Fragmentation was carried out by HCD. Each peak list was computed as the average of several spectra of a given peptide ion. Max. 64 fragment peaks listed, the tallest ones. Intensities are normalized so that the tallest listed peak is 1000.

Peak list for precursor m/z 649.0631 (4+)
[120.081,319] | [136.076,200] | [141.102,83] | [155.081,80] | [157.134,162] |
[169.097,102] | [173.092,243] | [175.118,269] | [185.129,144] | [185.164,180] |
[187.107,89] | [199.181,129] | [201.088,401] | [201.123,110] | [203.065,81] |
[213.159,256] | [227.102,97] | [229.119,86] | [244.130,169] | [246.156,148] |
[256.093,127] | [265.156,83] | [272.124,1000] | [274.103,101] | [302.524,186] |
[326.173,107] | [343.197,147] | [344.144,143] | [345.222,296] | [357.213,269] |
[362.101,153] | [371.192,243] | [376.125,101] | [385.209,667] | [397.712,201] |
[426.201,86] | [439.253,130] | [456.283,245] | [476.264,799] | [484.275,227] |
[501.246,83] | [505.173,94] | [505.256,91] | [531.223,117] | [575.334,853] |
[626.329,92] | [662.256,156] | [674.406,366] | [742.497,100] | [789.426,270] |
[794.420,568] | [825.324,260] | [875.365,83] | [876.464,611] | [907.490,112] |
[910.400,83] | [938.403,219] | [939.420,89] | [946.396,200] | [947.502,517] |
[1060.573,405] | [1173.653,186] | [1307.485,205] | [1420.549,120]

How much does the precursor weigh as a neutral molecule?
2592.223 Da, i.e. (m/z − 1.00728) × 4.

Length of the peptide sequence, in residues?
Residue count: 24.

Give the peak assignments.
175.12,y1
246.16,y2
345.22,y3
476.26,y4
575.33,y5
674.41,y6
789.43,y7
876.46,y8
947.50,y9
1060.57,y10
1173.65,y11
201.09,b2
272.12,b3
371.19,b4
531.22,b5
875.37,b8
946.40,b9
1307.49,b12
1420.55,b13
173.09,a2
244.13,a3
343.20,a4
157.13,int. LA-CO
185.13,int. LA
201.12,int. DI-CO
203.07,int. SD
229.12,int. DI
256.09,int. ASD-H2O
274.10,int. ASD
344.14,int. DDI
362.10,int. MDD
376.13,int. C(+57.02)SQ
505.17,int. C(+57.02)SQE

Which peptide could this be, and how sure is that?
AEAVC(+57.02)SQEAMDDIILASDVVMVAR
Estimated confidence: 99%

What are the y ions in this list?
y1, y2, y3, y4, y5, y6, y7, y8, y9, y10 and y11.